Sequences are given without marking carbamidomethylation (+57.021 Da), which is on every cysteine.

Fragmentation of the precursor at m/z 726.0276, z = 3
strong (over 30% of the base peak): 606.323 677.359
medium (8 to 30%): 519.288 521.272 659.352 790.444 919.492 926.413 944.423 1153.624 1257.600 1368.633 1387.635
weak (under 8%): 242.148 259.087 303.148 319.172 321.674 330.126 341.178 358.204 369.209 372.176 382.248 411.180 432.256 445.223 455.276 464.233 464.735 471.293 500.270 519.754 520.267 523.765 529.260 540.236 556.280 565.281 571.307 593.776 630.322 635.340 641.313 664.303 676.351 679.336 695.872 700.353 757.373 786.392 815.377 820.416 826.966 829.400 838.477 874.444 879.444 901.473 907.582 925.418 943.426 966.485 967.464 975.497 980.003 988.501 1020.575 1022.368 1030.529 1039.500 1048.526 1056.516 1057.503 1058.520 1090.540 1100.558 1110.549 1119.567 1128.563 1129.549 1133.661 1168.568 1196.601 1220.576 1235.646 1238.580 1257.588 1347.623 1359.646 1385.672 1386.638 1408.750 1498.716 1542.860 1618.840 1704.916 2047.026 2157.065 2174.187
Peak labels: y3 (319.172) | y4 (432.256) | y5 (519.288) | y6 (606.323) | y7 (677.359) | y8 (790.444) | y9 (919.492) | y10 (1048.526) | y11 (1119.567) | y15 (1618.840) | y16(2+) (874.444) | y18(2+) (988.501) | y19 (2047.026) | b7 (815.377) | b8 (944.423) | b9 (1057.503) | b9(2+) (529.260) | b10 (1128.563) | b11 (1257.588) | b12 (1386.638) | b15(2+) (829.400) | y7-18 (659.352) | y9-18 (901.473) | y10-18 (1030.529) | b4-18 (411.180) | b5-18 (540.236) | b8-18 (926.413) | b9-18 (1039.500) | b10-18 (1110.549) | b12-18 (1368.633) | a10 (1100.558) | EEL internal (372.176) | LEKE internal (500.270)
Best hit: Q(deam)ADLEKEELAEELASSLSGR
How sure: 99%
Alternatives: none found
Mods: deamidation on Q1
Formula: C90H150N24O38
Backbone bonds with an ion: 15 of 19
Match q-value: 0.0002
From protein: Myosin-11 (MYH11, P35749)
Measured neutral mass: 2175.061 Da
Order taken from the database: D3-L4, K6-E7, S18-R20

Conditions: This sample is of Homo sapiens origin. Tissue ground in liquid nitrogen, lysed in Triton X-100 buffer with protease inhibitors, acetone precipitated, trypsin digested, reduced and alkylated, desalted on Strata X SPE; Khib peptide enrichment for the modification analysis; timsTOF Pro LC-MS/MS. For digestion, trypsin was used. The spectra were recorded on timsTOF Pro. Fragment peaks have been charge-reduced to 1+ wherever their charge could be determined.